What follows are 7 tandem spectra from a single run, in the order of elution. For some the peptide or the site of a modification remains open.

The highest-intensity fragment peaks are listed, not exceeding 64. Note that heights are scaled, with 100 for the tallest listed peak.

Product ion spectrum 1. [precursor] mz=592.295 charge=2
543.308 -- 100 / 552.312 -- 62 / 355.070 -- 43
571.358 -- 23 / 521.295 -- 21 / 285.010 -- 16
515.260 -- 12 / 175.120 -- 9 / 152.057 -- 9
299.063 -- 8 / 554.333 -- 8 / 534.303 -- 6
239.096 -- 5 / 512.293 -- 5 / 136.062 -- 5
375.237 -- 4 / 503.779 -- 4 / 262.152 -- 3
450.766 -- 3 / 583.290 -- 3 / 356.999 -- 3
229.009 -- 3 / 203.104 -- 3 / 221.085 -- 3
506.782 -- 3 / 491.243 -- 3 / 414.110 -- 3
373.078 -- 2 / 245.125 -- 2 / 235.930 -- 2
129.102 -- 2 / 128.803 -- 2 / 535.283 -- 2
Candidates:
- TTSRS(ph)PVLSR 0.85
- TTS(ph)RSPVLSR 0.10
The peaks do not settle the modification site.
Mods: phosphorylation on S5
Precursor neutral mass: 1182.575 Da
Ion assignments, assuming the first:
543.308 -- 100 prec-H3PO4(2+) / 552.312 -- 62 unassigned / 355.070 -- 43 unassigned
571.358 -- 23 y5 / 521.295 -- 21 unassigned / 285.010 -- 16 unassigned
515.260 -- 12 b5-H3PO4 / 175.120 -- 9 y1 / 152.057 -- 9 unassigned
299.063 -- 8 unassigned / 554.333 -- 8 y5-NH3 / 534.303 -- 6 unassigned
239.096 -- 5 unassigned / 512.293 -- 5 unassigned / 136.062 -- 5 unassigned
375.237 -- 4 y3 / 503.779 -- 4 unassigned / 262.152 -- 3 y2
450.766 -- 3 unassigned / 583.290 -- 3 prec-H2O(2+) / 356.999 -- 3 unassigned
229.009 -- 3 unassigned / 203.104 -- 3 b2 / 221.085 -- 3 unassigned
506.782 -- 3 unassigned / 491.243 -- 3 unassigned / 414.110 -- 3 unassigned
373.078 -- 2 unassigned / 245.125 -- 2 y2-NH3 / 235.930 -- 2 unassigned
129.102 -- 2 unassigned / 128.803 -- 2 unassigned / 535.283 -- 2 unassigned

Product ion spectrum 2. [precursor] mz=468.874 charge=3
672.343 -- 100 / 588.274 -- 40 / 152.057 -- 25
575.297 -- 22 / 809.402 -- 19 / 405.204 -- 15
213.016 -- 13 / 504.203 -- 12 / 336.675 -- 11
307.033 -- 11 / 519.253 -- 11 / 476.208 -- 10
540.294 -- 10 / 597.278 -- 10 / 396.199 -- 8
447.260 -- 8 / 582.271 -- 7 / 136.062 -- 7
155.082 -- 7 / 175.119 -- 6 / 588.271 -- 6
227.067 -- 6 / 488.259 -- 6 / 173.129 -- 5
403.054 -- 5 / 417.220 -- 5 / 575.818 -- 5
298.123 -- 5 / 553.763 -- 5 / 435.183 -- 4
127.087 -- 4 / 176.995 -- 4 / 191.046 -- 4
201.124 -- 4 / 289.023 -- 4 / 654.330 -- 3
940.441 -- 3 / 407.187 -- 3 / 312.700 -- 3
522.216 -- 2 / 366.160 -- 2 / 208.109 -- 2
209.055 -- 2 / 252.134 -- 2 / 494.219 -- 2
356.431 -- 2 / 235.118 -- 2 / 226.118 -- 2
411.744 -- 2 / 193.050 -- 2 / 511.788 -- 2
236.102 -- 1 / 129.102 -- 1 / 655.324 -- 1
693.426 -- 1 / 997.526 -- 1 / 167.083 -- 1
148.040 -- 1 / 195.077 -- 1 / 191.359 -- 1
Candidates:
- ISS(ph)PMHPSAGGQR 0.99
Mods: phosphorylation on S3
Precursor neutral mass: 1403.600 Da
Ion assignments:
672.343 -- 100 y7 / 588.274 -- 40 unassigned / 152.057 -- 25 unassigned
575.297 -- 22 y6 / 809.402 -- 19 y8 / 405.204 -- 15 y8(2+)
213.016 -- 13 unassigned / 504.203 -- 12 unassigned / 336.675 -- 11 y7(2+)
307.033 -- 11 unassigned / 519.253 -- 11 y10(2+) / 476.208 -- 10 unassigned
540.294 -- 10 unassigned / 597.278 -- 10 y12-H3PO4(2+) / 396.199 -- 8 y8-H2O(2+)
447.260 -- 8 unassigned / 582.271 -- 7 unassigned / 136.062 -- 7 unassigned
155.082 -- 7 unassigned / 175.119 -- 6 y1 / 588.271 -- 6 unassigned
227.067 -- 6 unassigned / 488.259 -- 6 y5 / 173.129 -- 5 a2
403.054 -- 5 unassigned / 417.220 -- 5 y4 / 575.818 -- 5 unassigned
298.123 -- 5 unassigned / 553.763 -- 5 y11-H3PO4(2+) / 435.183 -- 4 unassigned
127.087 -- 4 unassigned / 176.995 -- 4 unassigned / 191.046 -- 4 unassigned
201.124 -- 4 b2 / 289.023 -- 4 unassigned / 654.330 -- 3 y7-H2O
940.441 -- 3 y9 / 407.187 -- 3 unassigned / 312.700 -- 3 unassigned
522.216 -- 2 unassigned / 366.160 -- 2 internal PMH / 208.109 -- 2 unassigned
209.055 -- 2 unassigned / 252.134 -- 2 unassigned / 494.219 -- 2 unassigned
356.431 -- 2 unassigned / 235.118 -- 2 internal HP / 226.118 -- 2 unassigned
411.744 -- 2 unassigned / 193.050 -- 2 unassigned / 511.788 -- 2 unassigned
236.102 -- 1 unassigned / 129.102 -- 1 unassigned / 655.324 -- 1 y7-NH3
693.426 -- 1 unassigned / 997.526 -- 1 unassigned / 167.083 -- 1 unassigned
148.040 -- 1 unassigned / 195.077 -- 1 unassigned / 191.359 -- 1 unassigned

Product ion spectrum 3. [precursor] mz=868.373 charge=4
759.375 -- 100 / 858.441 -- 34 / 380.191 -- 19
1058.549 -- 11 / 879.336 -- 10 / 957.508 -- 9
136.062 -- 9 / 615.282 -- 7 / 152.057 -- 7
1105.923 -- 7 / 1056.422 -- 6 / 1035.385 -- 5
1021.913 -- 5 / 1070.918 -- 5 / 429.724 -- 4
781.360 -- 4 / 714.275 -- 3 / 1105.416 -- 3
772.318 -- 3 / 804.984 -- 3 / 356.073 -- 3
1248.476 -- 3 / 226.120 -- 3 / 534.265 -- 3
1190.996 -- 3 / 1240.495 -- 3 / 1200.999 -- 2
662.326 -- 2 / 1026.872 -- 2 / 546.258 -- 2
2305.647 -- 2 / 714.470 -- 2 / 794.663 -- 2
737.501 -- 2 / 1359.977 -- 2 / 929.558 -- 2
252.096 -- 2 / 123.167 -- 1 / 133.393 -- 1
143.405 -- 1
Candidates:
- SSSQRS(ph)PS(ph)PGPNHTSNSSNASNATVVPQNSSAR 0.60
- SSSQRS(ph)PSPGPNHTS(ph)NSSNASNATVVPQNSSAR 0.05
- SSSQRS(ph)PSPGPNHTSNS(ph)SNASNATVVPQNSSAR 0.05
The peaks do not settle the modification site.
Precursor neutral mass: 3469.463 Da
Ion assignments, assuming the first:
759.375 -- 100 y7 / 858.441 -- 34 y8 / 380.191 -- 19 y7(2+)
1058.549 -- 11 y10 / 879.336 -- 10 b8-H3PO4 / 957.508 -- 9 y9
136.062 -- 9 unassigned / 615.282 -- 7 b6-H3PO4 / 152.057 -- 7 unassigned
1105.923 -- 7 b21-NH3(2+) / 1056.422 -- 6 unassigned / 1035.385 -- 5 b19(2+)
1021.913 -- 5 b20-H3PO4(2+) / 1070.918 -- 5 b20(2+) / 429.724 -- 4 y8(2+)
781.360 -- 4 unassigned / 714.275 -- 3 b20(3+) / 1105.416 -- 3 b21-H2O(2+)
772.318 -- 3 unassigned / 804.984 -- 3 b23(3+) / 356.073 -- 3 unassigned
1248.476 -- 3 b24-H2O(2+) / 226.120 -- 3 internal PQ / 534.265 -- 3 y5
1190.996 -- 3 unassigned / 1240.495 -- 3 unassigned / 1200.999 -- 2 unassigned
662.326 -- 2 y6 / 1026.872 -- 2 b19-NH3(2+) / 546.258 -- 2 b5
2305.647 -- 2 unassigned / 714.470 -- 2 unassigned / 794.663 -- 2 unassigned
737.501 -- 2 unassigned / 1359.977 -- 2 unassigned / 929.558 -- 2 unassigned
252.096 -- 2 unassigned / 123.167 -- 1 unassigned / 133.393 -- 1 unassigned
143.405 -- 1 unassigned

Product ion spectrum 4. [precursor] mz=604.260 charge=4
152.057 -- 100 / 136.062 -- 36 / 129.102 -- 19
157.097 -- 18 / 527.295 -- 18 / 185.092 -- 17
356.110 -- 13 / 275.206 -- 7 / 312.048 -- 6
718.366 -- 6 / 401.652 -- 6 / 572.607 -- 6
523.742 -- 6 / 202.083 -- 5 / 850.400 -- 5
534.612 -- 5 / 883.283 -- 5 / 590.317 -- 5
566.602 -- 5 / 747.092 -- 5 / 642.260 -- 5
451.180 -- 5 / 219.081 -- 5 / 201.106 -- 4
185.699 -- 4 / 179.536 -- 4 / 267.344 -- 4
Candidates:
- SPMSTNSSVHTGS(ph)DVEQDAEKK 0.10
- SPMS(ph)TNSSVHTGSDVEQDAEKK 0.10
- SPMSTNS(ph)SVHTGSDVEQDAEKK 0.10
- SPMSTNSS(ph)VHTGSDVEQDAEKK 0.10
The peaks do not settle the modification site.
Precursor neutral mass: 2413.011 Da
Ion assignments, assuming the first:
152.057 -- 100 unassigned / 136.062 -- 36 unassigned / 129.102 -- 19 y1-H2O
157.097 -- 18 a2 / 527.295 -- 18 unassigned / 185.092 -- 17 b2
356.110 -- 13 unassigned / 275.206 -- 7 y2 / 312.048 -- 6 unassigned
718.366 -- 6 y6 / 401.652 -- 6 unassigned / 572.607 -- 6 unassigned
523.742 -- 6 unassigned / 202.083 -- 5 unassigned / 850.400 -- 5 unassigned
534.612 -- 5 unassigned / 883.283 -- 5 unassigned / 590.317 -- 5 y5
566.602 -- 5 unassigned / 747.092 -- 5 unassigned / 642.260 -- 5 unassigned
451.180 -- 5 unassigned / 219.081 -- 5 unassigned / 201.106 -- 4 unassigned
185.699 -- 4 unassigned / 179.536 -- 4 unassigned / 267.344 -- 4 unassigned

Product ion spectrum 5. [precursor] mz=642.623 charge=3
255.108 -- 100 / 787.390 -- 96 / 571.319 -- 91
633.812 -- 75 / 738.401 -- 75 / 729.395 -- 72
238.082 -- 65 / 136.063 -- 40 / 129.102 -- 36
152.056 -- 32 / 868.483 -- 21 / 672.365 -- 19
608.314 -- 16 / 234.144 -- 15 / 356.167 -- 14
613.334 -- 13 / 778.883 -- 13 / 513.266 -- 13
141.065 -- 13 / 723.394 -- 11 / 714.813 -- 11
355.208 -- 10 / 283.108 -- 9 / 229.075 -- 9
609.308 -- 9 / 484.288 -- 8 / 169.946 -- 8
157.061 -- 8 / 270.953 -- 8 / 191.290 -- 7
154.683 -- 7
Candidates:
- S(ph)ANPTRPSS(ph)PVTSHISK 0.75
- S(ph)ANPTRPS(ph)SPVTSHISK 0.20
The peaks do not settle the modification site.
Precursor neutral mass: 1924.847 Da
Ion assignments, assuming the first:
255.108 -- 100 b3-H3PO4 / 787.390 -- 96 y14(2+) / 571.319 -- 91 y5
633.812 -- 75 unassigned / 738.401 -- 75 y14-H3PO4(2+) / 729.395 -- 72 unassigned
238.082 -- 65 unassigned / 136.063 -- 40 unassigned / 129.102 -- 36 y1-H2O
152.056 -- 32 unassigned / 868.483 -- 21 y8 / 672.365 -- 19 y6
608.314 -- 16 unassigned / 234.144 -- 15 y2 / 356.167 -- 14 unassigned
613.334 -- 13 unassigned / 778.883 -- 13 y14-NH3(2+) / 513.266 -- 13 unassigned
141.065 -- 13 b2-H3PO4 / 723.394 -- 11 unassigned / 714.813 -- 11 unassigned
355.208 -- 10 internal PTR / 283.108 -- 9 unassigned / 229.075 -- 9 unassigned
609.308 -- 9 b6-H3PO4 / 484.288 -- 8 y4 / 169.946 -- 8 unassigned
157.061 -- 8 unassigned / 270.953 -- 8 unassigned / 191.290 -- 7 unassigned
154.683 -- 7 unassigned

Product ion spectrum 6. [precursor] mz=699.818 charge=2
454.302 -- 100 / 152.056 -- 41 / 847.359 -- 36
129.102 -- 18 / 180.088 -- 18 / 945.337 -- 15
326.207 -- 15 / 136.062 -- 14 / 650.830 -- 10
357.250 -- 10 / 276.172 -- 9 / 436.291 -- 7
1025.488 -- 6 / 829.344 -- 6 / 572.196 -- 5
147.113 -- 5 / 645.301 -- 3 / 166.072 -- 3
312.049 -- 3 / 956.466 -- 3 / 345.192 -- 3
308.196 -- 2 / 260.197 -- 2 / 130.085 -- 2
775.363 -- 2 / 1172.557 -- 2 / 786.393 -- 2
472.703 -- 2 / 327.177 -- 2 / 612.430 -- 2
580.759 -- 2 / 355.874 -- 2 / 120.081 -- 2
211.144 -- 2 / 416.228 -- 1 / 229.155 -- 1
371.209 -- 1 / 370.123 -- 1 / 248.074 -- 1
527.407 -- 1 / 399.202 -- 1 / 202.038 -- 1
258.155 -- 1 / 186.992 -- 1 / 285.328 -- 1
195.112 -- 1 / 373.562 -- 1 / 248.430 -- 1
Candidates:
- KFS(ph)AGGDSDPPLK 0.95
Mods: phosphorylation on S3
Precursor neutral mass: 1397.621 Da
Ion assignments:
454.302 -- 100 y4 / 152.056 -- 41 unassigned / 847.359 -- 36 b9-H3PO4
129.102 -- 18 y1-H2O / 180.088 -- 18 unassigned / 945.337 -- 15 b9
326.207 -- 15 unassigned / 136.062 -- 14 unassigned / 650.830 -- 10 prec-H3PO4(2+)
357.250 -- 10 y3 / 276.172 -- 9 b2 / 436.291 -- 7 y4-H2O
1025.488 -- 6 y11-H3PO4 / 829.344 -- 6 unassigned / 572.196 -- 5 unassigned
147.113 -- 5 y1 / 645.301 -- 3 b7-H3PO4 / 166.072 -- 3 unassigned
312.049 -- 3 unassigned / 956.466 -- 3 y10 / 345.192 -- 3 b3-H3PO4
308.196 -- 2 internal PPL / 260.197 -- 2 y2 / 130.085 -- 2 y1-NH3
775.363 -- 2 unassigned / 1172.557 -- 2 y12-H3PO4 / 786.393 -- 2 unassigned
472.703 -- 2 unassigned / 327.177 -- 2 unassigned / 612.430 -- 2 unassigned
580.759 -- 2 unassigned / 355.874 -- 2 unassigned / 120.081 -- 2 Imm-F
211.144 -- 2 internal PL / 416.228 -- 1 b4-H3PO4 / 229.155 -- 1 unassigned
371.209 -- 1 unassigned / 370.123 -- 1 unassigned / 248.074 -- 1 unassigned
527.407 -- 1 unassigned / 399.202 -- 1 unassigned / 202.038 -- 1 unassigned
258.155 -- 1 unassigned / 186.992 -- 1 unassigned / 285.328 -- 1 unassigned
195.112 -- 1 internal PP / 373.562 -- 1 unassigned / 248.430 -- 1 unassigned

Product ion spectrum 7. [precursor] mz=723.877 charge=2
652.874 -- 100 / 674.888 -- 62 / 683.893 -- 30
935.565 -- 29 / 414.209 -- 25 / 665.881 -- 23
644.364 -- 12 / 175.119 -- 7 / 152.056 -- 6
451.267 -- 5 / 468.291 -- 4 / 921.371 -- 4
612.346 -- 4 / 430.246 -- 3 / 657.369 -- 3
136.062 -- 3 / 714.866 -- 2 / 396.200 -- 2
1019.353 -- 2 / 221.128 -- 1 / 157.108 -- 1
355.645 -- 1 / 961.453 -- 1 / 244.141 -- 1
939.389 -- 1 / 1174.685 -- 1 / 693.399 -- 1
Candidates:
- RSTS(ph)PIIGSPPVR 0.85
Mods: phosphorylation on S4
Precursor neutral mass: 1445.739 Da
Ion assignments:
652.874 -- 100 unassigned / 674.888 -- 62 prec-H3PO4(2+) / 683.893 -- 30 unassigned
935.565 -- 29 y9 / 414.209 -- 25 b4-H3PO4 / 665.881 -- 23 unassigned
644.364 -- 12 unassigned / 175.119 -- 7 y1 / 152.056 -- 6 unassigned
451.267 -- 5 y4-NH3 / 468.291 -- 4 y4 / 921.371 -- 4 unassigned
612.346 -- 4 y6 / 430.246 -- 3 unassigned / 657.369 -- 3 unassigned
136.062 -- 3 unassigned / 714.866 -- 2 prec-H2O(2+) / 396.200 -- 2 unassigned
1019.353 -- 2 unassigned / 221.128 -- 1 unassigned / 157.108 -- 1 y1-H2O
355.645 -- 1 unassigned / 961.453 -- 1 b9-H2O / 244.141 -- 1 b2
939.389 -- 1 unassigned / 1174.685 -- 1 unassigned / 693.399 -- 1 unassigned

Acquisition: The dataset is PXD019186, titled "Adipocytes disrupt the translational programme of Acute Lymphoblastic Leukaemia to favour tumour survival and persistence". This sample is of Homo sapiens origin. The study asks how bone marrow adipocytes change the signalling of acute lymphoblastic leukaemia cells. Nalm-6 cells were co-cultured with 3T3-L1 adipocytes or pre-adipocytes for 24 or 72 h, then profiled by label-free phosphoproteomics. There were two biological replicates per condition, each injected twice. Conditions of this sample: strain: Nalm-6; material: leukaemia cells isolated from co-culture; health: acute lymphoblastic leukaemia; medium: RPMI 1640 with 10% FBS; extract: phosphopeptides (TiO2 enrichment). The peptides come from proteins digested with trypsin. Spectra from Q Exactive.